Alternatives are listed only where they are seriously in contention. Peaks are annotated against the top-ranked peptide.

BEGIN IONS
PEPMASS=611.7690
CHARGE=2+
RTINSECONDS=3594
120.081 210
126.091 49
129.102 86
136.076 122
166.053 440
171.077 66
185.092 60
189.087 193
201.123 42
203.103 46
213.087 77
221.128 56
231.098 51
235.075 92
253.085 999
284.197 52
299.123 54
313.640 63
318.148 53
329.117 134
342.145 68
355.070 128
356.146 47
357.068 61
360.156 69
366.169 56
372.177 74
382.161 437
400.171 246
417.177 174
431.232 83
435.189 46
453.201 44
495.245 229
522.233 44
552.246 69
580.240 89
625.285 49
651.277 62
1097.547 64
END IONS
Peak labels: [(166.053, "y1 +M[Oxidation]"), (253.085, "y2 +S"), (366.169, "y3 +I"), (453.201, "y4 +S"), (625.285, "y6 +AT"), (231.098, "b2 +ET"), (435.189, "b4 +FG"), (189.087, "y2-CH4SO"), (235.075, "y2-H2O"), (213.087, "b2-H2O"), (360.156, "b3-H2O"), (417.177, "b4-H2O"), (580.240, "b5-H2O"), (651.277, "b6-H2O"), (203.103, "a2"), (201.123, "internal SI"), (120.081, "Imm-F"), (136.076, "Imm-Y")]
Top hit: ETFGYATSISM[Oxidation] [confident]
Formula: C53H79N11O20S
Theoretical neutral mass: 1221.5224 Da
Explained intensity: 56%
Bond coverage: 7 of 10
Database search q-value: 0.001
Organism: Homo sapiens

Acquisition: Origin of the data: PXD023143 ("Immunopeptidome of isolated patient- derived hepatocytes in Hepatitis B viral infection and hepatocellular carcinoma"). Sample origin: Homo sapiens. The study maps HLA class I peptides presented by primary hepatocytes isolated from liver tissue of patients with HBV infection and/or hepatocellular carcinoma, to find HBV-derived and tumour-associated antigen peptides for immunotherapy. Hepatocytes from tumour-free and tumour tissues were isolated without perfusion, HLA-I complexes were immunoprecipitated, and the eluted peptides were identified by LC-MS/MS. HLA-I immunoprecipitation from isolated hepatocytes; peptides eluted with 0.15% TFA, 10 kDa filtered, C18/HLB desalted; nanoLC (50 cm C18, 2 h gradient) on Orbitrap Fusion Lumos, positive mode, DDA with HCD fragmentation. Sample details: extract: HLA-I bound peptides (immunoprecipitation). The analysis was done without digesting the sample with a protease. Instrument: Orbitrap Fusion Lumos; fragmentation: HCD.